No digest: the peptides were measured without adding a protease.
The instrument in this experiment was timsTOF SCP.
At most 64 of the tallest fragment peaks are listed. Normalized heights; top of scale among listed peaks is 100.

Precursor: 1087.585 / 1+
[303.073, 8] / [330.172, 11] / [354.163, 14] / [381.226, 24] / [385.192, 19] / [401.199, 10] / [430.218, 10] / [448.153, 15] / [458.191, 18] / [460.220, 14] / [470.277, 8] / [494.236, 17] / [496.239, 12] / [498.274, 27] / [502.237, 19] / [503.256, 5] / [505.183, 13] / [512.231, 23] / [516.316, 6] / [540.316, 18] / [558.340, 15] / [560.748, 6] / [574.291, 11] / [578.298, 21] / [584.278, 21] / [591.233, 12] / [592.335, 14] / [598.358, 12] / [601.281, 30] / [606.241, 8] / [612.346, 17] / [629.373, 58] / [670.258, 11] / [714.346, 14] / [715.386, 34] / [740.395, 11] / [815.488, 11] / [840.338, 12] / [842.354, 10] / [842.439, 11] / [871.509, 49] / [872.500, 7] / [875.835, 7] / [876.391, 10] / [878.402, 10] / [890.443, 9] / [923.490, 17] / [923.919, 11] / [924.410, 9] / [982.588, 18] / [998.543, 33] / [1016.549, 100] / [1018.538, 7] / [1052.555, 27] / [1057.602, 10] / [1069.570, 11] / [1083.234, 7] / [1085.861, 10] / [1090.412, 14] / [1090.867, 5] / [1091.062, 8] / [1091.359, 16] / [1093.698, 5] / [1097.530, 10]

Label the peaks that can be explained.
- 330.172: b3
- 512.231: b5-18
- 558.340: y5
- 601.281: b6
- 612.346: y6-17
- 629.373: y6
- 714.346: b7
- 740.395: y7-18
- 842.439: b8
- 871.509: y8
- 872.500: y8 isotope
- 998.543: b9
- 1069.570: parent-18

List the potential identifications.
SELEAALQRA
Confidence: 0.99

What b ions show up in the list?
b3, b6, b7, b8 and b9.

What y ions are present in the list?
y5, y6 and y8.

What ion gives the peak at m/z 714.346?
At m/z 714.346: b7, corresponding to the first 7 residues (SELEAAL), charge 1+.